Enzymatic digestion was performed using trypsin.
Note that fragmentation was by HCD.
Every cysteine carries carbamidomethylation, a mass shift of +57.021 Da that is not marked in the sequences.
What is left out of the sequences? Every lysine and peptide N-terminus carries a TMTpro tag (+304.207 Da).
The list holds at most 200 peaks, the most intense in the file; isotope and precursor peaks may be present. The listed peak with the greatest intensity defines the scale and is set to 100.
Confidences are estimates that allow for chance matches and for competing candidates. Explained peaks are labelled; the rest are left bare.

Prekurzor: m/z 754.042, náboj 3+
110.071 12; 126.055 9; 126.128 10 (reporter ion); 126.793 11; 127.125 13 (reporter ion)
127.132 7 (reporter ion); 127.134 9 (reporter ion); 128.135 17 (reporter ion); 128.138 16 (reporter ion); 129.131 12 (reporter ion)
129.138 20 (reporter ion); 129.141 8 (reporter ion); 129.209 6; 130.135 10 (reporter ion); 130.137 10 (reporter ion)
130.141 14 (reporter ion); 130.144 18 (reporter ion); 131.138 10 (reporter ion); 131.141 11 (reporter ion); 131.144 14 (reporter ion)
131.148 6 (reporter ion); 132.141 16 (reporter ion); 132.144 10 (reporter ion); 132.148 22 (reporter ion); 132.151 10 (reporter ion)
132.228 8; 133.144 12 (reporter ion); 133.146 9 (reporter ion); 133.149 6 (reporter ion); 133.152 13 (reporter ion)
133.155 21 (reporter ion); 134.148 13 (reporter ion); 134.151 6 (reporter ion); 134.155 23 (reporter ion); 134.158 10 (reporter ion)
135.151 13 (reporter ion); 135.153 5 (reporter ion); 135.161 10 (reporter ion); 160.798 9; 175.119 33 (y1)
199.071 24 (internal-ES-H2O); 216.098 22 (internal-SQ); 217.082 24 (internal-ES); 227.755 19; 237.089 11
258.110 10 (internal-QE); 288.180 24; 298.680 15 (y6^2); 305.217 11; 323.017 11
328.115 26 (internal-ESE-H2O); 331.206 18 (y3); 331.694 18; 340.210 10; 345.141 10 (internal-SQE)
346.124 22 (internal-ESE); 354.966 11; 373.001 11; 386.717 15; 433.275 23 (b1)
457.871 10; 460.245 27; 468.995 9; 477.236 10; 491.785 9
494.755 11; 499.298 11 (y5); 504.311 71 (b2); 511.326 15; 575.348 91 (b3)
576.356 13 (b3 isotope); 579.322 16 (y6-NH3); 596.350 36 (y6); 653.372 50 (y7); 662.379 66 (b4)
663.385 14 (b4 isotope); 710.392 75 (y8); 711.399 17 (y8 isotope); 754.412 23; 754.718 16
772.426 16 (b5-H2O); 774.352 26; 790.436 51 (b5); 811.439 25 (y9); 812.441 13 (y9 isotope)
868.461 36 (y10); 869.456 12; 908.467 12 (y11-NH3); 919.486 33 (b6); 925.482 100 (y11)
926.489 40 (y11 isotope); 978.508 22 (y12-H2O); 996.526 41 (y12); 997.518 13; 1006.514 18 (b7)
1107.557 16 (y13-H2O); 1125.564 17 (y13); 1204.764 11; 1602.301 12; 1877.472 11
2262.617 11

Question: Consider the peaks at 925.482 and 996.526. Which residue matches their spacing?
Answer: They sit 71.044 apart, and that matches alanine (A) (residue mass 71.037).

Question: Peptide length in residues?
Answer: The peptide has 21 residues.

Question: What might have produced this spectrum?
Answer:
1. QAASQESEEAGGTGGPPAGVR, probability 0.99

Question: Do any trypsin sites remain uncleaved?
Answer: Zero missed sites.

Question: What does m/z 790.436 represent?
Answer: m/z: 790.436 | Ion: b5 | Description: the first 5 residues (QAASQ), charge 1+